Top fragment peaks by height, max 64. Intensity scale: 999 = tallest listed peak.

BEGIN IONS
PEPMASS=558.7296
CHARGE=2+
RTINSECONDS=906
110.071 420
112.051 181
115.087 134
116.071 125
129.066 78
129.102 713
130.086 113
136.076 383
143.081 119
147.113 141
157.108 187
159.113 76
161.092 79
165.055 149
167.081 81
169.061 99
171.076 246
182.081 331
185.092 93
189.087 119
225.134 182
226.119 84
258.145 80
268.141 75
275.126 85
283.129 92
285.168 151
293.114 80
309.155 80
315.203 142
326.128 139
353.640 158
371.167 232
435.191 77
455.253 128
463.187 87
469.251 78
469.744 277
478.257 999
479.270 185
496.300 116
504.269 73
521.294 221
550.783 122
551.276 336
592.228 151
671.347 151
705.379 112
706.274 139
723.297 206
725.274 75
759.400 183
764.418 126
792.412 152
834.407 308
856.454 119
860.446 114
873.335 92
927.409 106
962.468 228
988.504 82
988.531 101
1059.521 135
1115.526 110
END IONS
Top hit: GMHHENQTY
How sure: near certain, 99%
Modifications: none | Molecular formula: C46H65N15O16S | Error: -0.7 ppm | Matched intensity: 18% | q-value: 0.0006 | Organism: Homo sapiens | Measured neutral mass: 1115.445 Da | Order not shown by the fragments: G1-H3
Peak identities: 110.071 = Imm-H, 136.076 = Imm-Y, 182.081 = y1, 283.129 = y2, 326.128 = b3, 353.640 = b6 2+, 435.191 = a4, 463.187 = b4, 592.228 = b5, 706.274 = b6

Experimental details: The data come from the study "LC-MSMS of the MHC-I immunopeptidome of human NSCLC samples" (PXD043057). The sample derives from Homo sapiens. Recorded for this sample: material: lung tumor tissue; clinical group: non-small cell lung carcinoma; extract: MHC class I immunoprecipitation (W6/32), eluted peptides. The spectra come from peptides that were not subjected to protease digestion. The experiment used orbitrap as its mass spectrometer.